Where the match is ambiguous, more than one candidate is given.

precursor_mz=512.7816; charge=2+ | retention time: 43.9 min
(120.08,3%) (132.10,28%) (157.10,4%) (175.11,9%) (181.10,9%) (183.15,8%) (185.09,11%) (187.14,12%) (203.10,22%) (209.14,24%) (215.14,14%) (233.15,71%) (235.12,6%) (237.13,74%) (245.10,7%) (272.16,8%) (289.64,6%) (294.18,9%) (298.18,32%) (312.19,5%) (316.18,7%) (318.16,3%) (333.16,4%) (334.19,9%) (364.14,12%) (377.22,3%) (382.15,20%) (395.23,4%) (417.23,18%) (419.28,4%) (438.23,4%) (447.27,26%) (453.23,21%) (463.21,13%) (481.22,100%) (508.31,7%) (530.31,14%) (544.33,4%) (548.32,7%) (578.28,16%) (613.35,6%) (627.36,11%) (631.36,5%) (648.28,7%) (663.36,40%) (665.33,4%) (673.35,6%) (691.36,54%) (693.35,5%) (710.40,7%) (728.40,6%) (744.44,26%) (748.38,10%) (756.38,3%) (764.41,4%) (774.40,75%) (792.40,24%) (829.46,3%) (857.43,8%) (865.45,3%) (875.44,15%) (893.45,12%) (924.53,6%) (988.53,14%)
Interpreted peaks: 132.10 y1 | 233.15 y2 | 245.10 b2 | 382.15 b3 | 481.22 b4 | 578.28 b5 | 289.64 b5(2+) | 691.36 b6 | 792.40 b7 | 893.45 b8 | 215.14 y2-H2O | 316.18 y3-H2O | 181.10 b2-CH4SO | 318.16 b3-CH4SO | 364.14 b3-H2O | 417.23 b4-CH4SO | 463.21 b4-H2O | 627.36 b6-CH4SO | 673.35 b6-H2O | 774.40 b7-H2O | 875.44 b8-H2O | 438.23 b8-H2O(2+) | 453.23 a4 | 663.36 a6 | 764.41 a7 | 865.45 a8 | 175.11 int. TT-CO | 185.09 int. TT-H2O | 203.10 int. TT | 209.14 int. HV-CO | 235.12 int. PH | 237.13 int. HV | 294.18 int. PIT-H2O | 312.19 int. PIT | 447.27 int. HVPI | 544.33 int. PHVPI
Best hit: M[+15.9949]PHVPITTL
Match confidence: high
Mass error: +6.2 ppm | Protein: Nipped-B-like protein (NIPBL, Q6KC79) | Species: Homo sapiens | Neutral mass: 1023.549 Da | Stretches of unproven order: M1-P2

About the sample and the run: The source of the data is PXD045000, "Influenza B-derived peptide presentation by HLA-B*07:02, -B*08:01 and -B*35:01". The specimen is from Homo sapiens. Digestion: none; peptides measured without protease treatment. Analysis was carried out on Q Exactive.